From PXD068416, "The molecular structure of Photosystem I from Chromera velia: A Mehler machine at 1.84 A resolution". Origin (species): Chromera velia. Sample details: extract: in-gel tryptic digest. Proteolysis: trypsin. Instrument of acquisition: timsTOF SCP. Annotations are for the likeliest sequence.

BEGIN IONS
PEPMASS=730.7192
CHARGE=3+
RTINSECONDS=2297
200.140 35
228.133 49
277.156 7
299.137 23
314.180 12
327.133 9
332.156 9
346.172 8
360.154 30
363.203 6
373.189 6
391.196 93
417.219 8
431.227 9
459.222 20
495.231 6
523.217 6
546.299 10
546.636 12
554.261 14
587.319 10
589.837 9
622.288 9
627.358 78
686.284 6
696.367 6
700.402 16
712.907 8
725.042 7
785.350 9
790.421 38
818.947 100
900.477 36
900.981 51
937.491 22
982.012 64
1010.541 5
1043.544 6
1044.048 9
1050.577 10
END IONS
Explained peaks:
  200.140 a2
  228.133 b2
  277.156 int. IY
  299.137 int. YY-CO
  314.180 y5++
  327.133 int. YY
  360.154 int. PDF
  363.203 a3
  373.189 b3-H2O
  391.196 b3
  417.219 y3
  459.222 int. PDFV
  523.217 int. YPDF
  554.261 b4
  587.319 int. PDFVK
  589.837 y9++
  627.358 y5
  700.402 int. PDFVKL
  712.907 y11++
  725.042 precursor-NH3+++
  790.421 y6
  818.947 y13++
  900.477 y14++
  900.981 y14++ M+1
  937.491 y7
  982.012 y15++
  1050.577 y8
Possible peptides: {"NIYYPDFVKLFYPLNQR": "99%"}
Mods: none; Theoretical neutral mass: 2189.1310 Da; Precursor mass error: +2.2 ppm; Bond coverage: 10 of 16; Neutral mass: 2189.136 Da; Residues the ladder does not order: N1-I2, P5-D6, F7-V8, P13-L14, N15-R17